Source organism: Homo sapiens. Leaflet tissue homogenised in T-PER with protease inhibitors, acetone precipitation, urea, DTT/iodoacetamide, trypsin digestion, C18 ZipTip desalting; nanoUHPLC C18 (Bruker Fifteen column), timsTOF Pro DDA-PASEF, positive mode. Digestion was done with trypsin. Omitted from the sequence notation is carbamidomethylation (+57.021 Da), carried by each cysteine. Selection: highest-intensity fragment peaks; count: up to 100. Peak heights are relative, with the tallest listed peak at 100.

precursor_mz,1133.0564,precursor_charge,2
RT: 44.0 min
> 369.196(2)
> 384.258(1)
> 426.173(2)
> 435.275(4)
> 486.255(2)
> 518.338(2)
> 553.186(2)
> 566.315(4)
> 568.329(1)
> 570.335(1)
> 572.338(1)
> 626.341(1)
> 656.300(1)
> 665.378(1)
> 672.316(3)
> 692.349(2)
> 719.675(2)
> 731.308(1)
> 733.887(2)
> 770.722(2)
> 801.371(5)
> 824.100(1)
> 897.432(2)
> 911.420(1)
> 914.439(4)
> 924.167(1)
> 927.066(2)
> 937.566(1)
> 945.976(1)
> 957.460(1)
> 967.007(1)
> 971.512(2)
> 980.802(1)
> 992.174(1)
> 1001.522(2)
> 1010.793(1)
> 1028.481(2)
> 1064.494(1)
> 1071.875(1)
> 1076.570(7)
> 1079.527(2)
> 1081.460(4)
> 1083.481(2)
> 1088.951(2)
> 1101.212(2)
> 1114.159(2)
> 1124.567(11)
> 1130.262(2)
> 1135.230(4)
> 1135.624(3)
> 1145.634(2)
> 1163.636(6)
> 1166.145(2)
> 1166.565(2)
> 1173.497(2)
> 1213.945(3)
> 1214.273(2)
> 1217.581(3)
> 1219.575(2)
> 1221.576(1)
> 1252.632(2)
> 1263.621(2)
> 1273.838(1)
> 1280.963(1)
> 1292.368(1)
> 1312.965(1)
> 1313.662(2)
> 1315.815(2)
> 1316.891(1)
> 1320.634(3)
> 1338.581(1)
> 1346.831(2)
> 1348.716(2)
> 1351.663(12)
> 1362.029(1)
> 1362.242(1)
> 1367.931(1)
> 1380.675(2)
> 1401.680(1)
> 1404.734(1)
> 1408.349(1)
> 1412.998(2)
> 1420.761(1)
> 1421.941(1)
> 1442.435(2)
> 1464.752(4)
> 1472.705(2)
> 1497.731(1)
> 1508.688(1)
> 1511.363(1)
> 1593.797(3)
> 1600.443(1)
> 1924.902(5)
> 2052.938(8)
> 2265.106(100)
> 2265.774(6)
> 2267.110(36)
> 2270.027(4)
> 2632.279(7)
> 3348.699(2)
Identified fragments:
* 435.275 = y3
* 566.315 = y4
* 665.378 = y5
* 1076.570 = y8
* 1351.663 = y11
* 1464.752 = y12
* 1593.797 = y13
* 2052.938 = y18
* 486.255 = b5
* 672.316 = b7
* 801.371 = b8
* 914.439 = b9
* 2265.106 = parent
Candidates, best first:
* IVEGSDAEIGMSPWQVMLFR | 90%
Formula: C101H157N25O30S2
Precursor mass error: +0.6 ppm
Explained intensity: 43%
Cleavages seen: 9 of 19
Protein: Prothrombin (F2, P00734)
Location: 364-383
Precursor neutral mass: 2264.098 Da
Order taken from the database: I1-V2, E3-S5, D6-A7, G10-S12, P13-Q15, L18-R20